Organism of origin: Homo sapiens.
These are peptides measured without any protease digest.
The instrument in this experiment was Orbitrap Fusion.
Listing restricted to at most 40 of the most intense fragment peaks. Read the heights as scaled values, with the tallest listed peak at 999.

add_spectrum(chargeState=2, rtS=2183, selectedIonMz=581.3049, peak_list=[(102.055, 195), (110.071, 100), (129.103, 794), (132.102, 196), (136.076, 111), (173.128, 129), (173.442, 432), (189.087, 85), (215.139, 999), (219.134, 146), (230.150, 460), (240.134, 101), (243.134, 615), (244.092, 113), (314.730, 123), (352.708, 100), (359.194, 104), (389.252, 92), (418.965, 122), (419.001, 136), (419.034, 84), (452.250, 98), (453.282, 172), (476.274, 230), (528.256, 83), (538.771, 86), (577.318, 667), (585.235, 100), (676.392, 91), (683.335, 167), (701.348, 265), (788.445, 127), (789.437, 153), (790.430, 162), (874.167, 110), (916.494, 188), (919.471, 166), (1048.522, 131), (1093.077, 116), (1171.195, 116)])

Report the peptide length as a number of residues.
Number of residues: 10.

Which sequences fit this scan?
LEENVTKESI [confident]

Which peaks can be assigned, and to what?
215.139 is a2, 577.318 is y5, 243.134 is b2, 230.150 is int(TK), 476.274 is y4, 132.102 is y1, 102.055 is imm E, 919.471 is y8, 790.430 is y7, 219.134 is y2, 1048.522 is y9, 244.092 is int(EN), 359.194 is int(TKE), 676.392 is y6

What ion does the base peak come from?
At m/z 215.139: a2, corresponding to the first 2 residues (LE), charge 1+, minus CO.

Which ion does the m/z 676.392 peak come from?
The peak at m/z 676.392 is y6: the last 6 residues (VTKESI), charge 1+.